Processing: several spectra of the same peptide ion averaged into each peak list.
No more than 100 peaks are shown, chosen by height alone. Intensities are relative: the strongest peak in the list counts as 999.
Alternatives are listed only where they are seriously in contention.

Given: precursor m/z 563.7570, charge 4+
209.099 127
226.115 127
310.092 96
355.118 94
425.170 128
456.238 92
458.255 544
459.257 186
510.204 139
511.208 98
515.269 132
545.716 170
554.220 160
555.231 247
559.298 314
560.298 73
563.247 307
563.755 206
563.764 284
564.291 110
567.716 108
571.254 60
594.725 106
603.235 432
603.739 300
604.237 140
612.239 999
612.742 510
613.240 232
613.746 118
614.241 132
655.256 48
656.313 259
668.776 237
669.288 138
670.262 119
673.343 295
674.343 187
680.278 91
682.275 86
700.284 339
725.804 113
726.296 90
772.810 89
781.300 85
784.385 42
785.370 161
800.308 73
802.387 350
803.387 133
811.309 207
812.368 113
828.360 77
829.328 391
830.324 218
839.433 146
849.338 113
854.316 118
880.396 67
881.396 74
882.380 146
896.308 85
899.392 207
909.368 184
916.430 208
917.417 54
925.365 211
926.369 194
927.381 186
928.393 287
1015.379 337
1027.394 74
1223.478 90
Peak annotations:
458.255	y4
559.298	y5
673.343	y6
802.387	y7
916.430	y8
515.269	y9^2
209.099	b2
425.170	b4
554.220	b5
655.256	b6
849.338	b8
1223.478	b12
612.239	b12^2
668.776	b13^2
725.804	b14^2
656.313	y6-17
784.385	y7-18
785.370	y7-17
899.392	y8-17
510.204	b10-18^2
545.716	b11-18^2
603.235	b12-18^2
781.300	b15-18^2
563.755	precursor^4
459.257	y4 iso1
560.298	y5 iso1
603.739	b12-18^2 iso1
604.237	b12-18^2 iso2
612.742	b12^2 iso1
613.240	b12^2 iso2
613.746	b12^2 iso3
669.288	b13^2 iso1
674.343	y6 iso1
726.296	b14^2 iso1
803.387	y7 iso1
Candidate sequences:
1. AHTDETHGTSADINENTPVDK [99%]
Formula: C91H142N28O39; Backbone bonds with an ion: 11 of 20; Stretches of unproven order: A1-H2, T3-D4, H7-G8, T9-D12, P18-K21

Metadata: Sample source (organism): Zea mays. Ion dissociation was performed by CID.